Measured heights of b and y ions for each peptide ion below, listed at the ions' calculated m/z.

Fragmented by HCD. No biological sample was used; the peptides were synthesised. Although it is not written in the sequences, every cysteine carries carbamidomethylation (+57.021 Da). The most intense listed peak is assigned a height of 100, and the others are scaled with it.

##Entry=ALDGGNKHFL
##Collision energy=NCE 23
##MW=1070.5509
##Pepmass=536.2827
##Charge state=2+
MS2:
(132.10, 5)[y1]  (185.13, 33)[b2]  (279.17, 42)[y2]
(300.16, 18)[b3]  (386.71, 27)[y7++]  (397.20, 35)[b8++]
(444.22, 82)[y8++]  (470.74, 100)[b9++]  (500.76, 28)[y9++]
(715.39, 8)[y6]  (772.41, 20)[y7]  (793.40, 29)[b8]
(887.44, 79)[y8]

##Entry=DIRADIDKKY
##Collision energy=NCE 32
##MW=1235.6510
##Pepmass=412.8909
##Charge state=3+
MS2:
(182.08, 31)[y1]  (193.11, 3)[b3++]  (219.64, 9)[y3++]
(228.63, 3)[b4++]  (229.12, 13)[b2]  (277.15, 8)[y4++]
(286.15, 8)[b5++]  (310.18, 41)[y2]  (333.69, 35)[y5++]
(385.22, 12)[b3]  (426.73, 2)[y7++]  (438.27, 22)[y3]
(456.26, 40)[b4]  (464.25, 1)[b8++]  (504.78, 14)[y8++]
(528.30, 7)[b9++]  (553.30, 31)[y4]  (561.32, 2)[y9++]
(571.28, 100)[b5]  (666.38, 2)[y5]  (684.37, 12)[b6]
(799.39, 15)[b7]  (927.49, 4)[b8]

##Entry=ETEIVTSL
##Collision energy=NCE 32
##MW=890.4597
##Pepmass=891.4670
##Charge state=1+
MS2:
(219.13, 10)[y2]  (231.10, 22)[b2]  (320.18, 6)[y3]
(360.14, 100)[b3]  (419.25, 2)[y4]  (473.22, 36)[b4]
(572.29, 7)[b5]  (673.34, 2)[b6]

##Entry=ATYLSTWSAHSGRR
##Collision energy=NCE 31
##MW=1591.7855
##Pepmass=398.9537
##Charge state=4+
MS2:
(130.09, 11)[y3+++]  (173.09, 13)[b2]  (175.12, 23)[y1]
(257.47, 1)[y7+++]  (306.67, 9)[y5++]  (336.16, 3)[b3]
(342.19, 13)[y6++]  (353.18, 1)[y9+++]  (382.19, 2)[y10+++]
(385.70, 64)[y7++]  (449.24, 2)[b4]  (475.27, 6)[y4]
(478.74, 42)[y8++]  (529.27, 25)[y9++]  (572.78, 100)[y10++]
(612.33, 5)[y5]  (629.33, 37)[y11++]  (683.37, 2)[y6]
(710.86, 2)[y12++]  (770.40, 2)[y7]

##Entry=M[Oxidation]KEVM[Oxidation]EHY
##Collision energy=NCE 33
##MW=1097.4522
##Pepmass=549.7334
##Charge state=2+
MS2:
(182.08, 12)[y1]  (276.14, 34)[b2]  (319.14, 68)[y2]
(405.18, 30)[b3]  (459.20, 55)[b7++]  (476.22, 15)[y7++]
(595.22, 35)[y4]  (694.29, 62)[y5]  (780.33, 35)[b6]
(823.33, 100)[y6]  (951.42, 23)[y7]

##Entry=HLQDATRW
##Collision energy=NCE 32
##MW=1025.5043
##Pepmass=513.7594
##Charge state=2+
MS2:
(205.10, 5)[y1]  (251.15, 58)[b2]  (361.20, 13)[y2]
(411.71, 8)[b7++]  (462.25, 3)[y3]  (494.24, 6)[b4]
(533.28, 25)[y4]  (648.31, 21)[y5]  (776.37, 100)[y6]
(889.45, 61)[y7]

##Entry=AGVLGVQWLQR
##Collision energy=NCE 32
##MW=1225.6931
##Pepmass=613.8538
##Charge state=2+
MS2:
(175.12, 8)[y1]  (228.13, 41)[b3]  (303.18, 9)[y2]
(341.22, 3)[b4]  (398.24, 7)[b5]  (415.24, 1)[y6++]
(416.26, 8)[y3]  (497.31, 2)[b6]  (500.29, 5)[y8++]
(602.34, 21)[y4]  (625.37, 1)[b7]  (730.40, 38)[y5]
(829.47, 16)[y6]  (886.49, 100)[y7]  (999.57, 30)[y8]

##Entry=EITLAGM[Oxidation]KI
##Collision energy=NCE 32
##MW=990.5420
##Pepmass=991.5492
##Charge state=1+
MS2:
(243.13, 24)[b2]  (260.20, 77)[y2]  (344.18, 87)[b3]
(407.23, 42)[y3]  (457.27, 34)[b4]  (464.25, 100)[y4]
(528.30, 31)[b5]  (535.29, 79)[y5]  (585.32, 43)[b6]
(648.37, 33)[y6]  (732.36, 14)[b7]  (749.42, 51)[y7]
(860.45, 12)[b8]

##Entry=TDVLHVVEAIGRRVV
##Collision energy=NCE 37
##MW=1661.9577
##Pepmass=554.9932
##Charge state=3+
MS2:
(217.08, 39)[b2]  (316.15, 24)[b3]  (373.26, 2)[y3]
(385.75, 13)[y7++]  (429.23, 2)[b4]  (450.27, 14)[y8++]
(499.81, 39)[y9++]  (549.34, 68)[y10++]  (566.29, 4)[b5]
(586.38, 1)[y5]  (617.87, 100)[y11++]  (665.36, 2)[b6]
(674.41, 65)[y12++]  (723.95, 24)[y13++]  (770.50, 3)[y7]
(781.46, 13)[y14++]  (893.47, 1)[b8]  (899.54, 2)[y8]
(998.61, 4)[y9]  (1097.68, 2)[y10]